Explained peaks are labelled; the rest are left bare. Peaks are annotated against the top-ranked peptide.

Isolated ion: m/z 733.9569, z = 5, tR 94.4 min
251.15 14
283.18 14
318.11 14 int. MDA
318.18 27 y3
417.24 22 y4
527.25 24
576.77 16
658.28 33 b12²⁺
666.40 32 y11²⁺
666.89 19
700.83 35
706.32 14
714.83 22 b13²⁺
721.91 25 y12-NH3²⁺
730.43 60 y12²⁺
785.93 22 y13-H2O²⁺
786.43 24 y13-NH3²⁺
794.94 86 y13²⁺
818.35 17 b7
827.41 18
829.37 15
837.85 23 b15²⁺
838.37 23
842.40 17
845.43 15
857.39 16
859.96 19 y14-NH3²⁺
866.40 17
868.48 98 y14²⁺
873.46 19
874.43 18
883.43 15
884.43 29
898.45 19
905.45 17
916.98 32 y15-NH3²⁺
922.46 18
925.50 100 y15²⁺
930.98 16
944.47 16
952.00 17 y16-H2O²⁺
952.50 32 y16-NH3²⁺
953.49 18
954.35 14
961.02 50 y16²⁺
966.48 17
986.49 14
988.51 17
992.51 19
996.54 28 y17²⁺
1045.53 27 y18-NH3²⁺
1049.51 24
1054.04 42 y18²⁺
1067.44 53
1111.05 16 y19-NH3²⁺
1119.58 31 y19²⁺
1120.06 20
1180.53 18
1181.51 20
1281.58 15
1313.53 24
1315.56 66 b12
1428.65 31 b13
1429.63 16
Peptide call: FTLDCTHPVEDGIMDAANFEQFLQERIKVNGK
Probability correct: 90%
Not ruled out: none found
PTMs: none
Molecular formula: C161H249N43O51S2
Explained intensity: 58%
Species: Mus musculus
Neutral mass: 3664.748 Da
Residues whose order the peaks leave open: F1-H7, P8-G12, F22-K28, N30-K32

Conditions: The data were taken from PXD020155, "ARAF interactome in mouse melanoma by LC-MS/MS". The material is from Mus musculus. The sample: strain: NRAS-mutated mouse melanoma cells; material: cultured melanoma cells; medium: HAM F-12 with 10% fetal bovine serum; extract: anti-ARAF immunoprecipitation, on-bead tryptic digest. The sample was digested using trypsin. How were the spectra acquired? On Q Exactive HF-X, using HCD.